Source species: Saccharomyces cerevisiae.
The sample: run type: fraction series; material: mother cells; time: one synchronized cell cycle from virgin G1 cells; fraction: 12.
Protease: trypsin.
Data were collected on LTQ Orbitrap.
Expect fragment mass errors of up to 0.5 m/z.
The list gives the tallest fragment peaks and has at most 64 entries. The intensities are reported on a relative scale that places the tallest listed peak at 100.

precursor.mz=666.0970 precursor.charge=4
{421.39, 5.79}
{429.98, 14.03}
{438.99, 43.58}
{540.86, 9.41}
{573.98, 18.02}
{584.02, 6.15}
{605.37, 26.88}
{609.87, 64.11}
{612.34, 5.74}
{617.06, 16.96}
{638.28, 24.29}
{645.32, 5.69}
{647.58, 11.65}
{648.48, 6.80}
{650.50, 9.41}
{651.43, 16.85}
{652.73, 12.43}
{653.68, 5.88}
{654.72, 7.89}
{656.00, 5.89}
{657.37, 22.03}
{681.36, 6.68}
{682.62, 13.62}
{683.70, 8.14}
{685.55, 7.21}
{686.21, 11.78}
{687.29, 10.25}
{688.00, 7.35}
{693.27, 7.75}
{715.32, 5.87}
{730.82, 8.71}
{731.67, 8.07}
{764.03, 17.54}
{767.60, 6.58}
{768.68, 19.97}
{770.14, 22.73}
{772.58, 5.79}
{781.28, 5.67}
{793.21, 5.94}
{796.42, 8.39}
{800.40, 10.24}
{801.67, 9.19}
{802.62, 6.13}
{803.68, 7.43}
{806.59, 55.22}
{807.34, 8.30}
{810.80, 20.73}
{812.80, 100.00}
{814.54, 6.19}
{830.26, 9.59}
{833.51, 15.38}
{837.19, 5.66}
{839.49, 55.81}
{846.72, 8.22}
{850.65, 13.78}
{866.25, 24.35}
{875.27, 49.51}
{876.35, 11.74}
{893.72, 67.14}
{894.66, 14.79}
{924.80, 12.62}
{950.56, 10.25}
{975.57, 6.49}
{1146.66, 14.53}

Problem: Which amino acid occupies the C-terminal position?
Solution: Lysine (K).

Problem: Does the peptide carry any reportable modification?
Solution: The answer is no.

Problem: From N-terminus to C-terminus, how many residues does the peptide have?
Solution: Length: 23 residues.

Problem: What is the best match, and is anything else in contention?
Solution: {"ILKDDQTVESYHIQDGHSVHLVK": 0.99}

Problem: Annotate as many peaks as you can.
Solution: y21³⁺ (812.80), b15²⁺ (893.72), b22³⁺ (839.49), y15²⁺ (875.27), y8²⁺ (438.99), y14²⁺ (810.80), b20³⁺ (768.68), y11²⁺ (617.06), y6 (682.62), y16²⁺ (924.80), y14³⁺ (540.86), y17³⁺ (650.50), b7-H2O (796.42), y18³⁺ (693.27), y12²⁺ (685.55), b7 (814.54), b12²⁺ (715.32)

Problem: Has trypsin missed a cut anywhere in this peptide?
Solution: Cleavage did not occur after K3; the total is 1.

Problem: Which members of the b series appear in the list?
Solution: b7, b12, b15, b20 and b22.

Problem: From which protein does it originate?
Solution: Ubiquitin domain-containing protein DSK2 (DSK2, P48510), residues 50 to 72.